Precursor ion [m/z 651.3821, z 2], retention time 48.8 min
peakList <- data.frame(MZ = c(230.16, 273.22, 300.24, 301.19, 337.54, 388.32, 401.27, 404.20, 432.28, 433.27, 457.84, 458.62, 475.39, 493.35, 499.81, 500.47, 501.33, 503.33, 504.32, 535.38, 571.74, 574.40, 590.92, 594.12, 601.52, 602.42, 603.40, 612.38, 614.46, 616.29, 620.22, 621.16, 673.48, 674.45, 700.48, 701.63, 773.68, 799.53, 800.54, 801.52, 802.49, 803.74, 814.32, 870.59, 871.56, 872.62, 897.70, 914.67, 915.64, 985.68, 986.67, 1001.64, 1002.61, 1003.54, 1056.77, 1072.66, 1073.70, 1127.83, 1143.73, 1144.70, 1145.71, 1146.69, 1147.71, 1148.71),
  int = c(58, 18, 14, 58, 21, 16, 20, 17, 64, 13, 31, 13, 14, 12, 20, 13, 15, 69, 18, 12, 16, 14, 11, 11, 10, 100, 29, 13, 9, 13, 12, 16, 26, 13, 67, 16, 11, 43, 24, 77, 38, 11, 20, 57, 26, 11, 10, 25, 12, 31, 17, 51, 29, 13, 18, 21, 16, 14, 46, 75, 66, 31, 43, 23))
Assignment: [TMT6plex]-AMAVAQLAAAR
Conf.: confident
Molecular formula: C53[13C]4H101N16[15N]O15S; Precursor mass error: +0.6 ppm; Explained intensity: 59%; Protein: Mitochondrial import receptor subunit TOM70 (PECAL_1P30050, A0A8J2SF76); Location: 575-585; Protein's organism: Pelagomonas calceolata; Measured neutral mass: 1300.750 Da
Fragment assignments:
273.22 a1
300.24 y3-17
301.19 b1
388.32 y4
432.28 b2
433.27 b2 M+1
475.39 a3
501.33 y5 or y10^2+
503.33 b3
504.32 b3 M+1
574.40 a4
602.42 b4
603.40 b4 M+1
612.38 y6-17
673.48 b5
674.45 b5 M+1
700.48 y7
701.63 y7 M+1
799.53 y8
800.54 y8 M+1
801.52 b6
802.49 b6 M+1
870.59 y9
871.56 y9 M+1
914.67 b7
915.64 b7 M+1
985.68 b8
986.67 b8 M+1
1001.64 y10
1002.61 y10 M+1
1056.77 b9
1127.83 b10

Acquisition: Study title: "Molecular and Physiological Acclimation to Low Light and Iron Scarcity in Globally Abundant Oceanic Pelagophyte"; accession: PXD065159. Species sampled: Pelagomonas calceolata. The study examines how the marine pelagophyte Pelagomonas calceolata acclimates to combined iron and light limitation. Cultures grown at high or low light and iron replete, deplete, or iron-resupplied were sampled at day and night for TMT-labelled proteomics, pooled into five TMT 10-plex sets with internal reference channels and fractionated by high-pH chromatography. Proteins were cut into peptides with trypsin. Mass spectrometer LTQ Orbitrap Velos, fragmentation CID. Expect fragment mass errors of up to 0.5 m/z.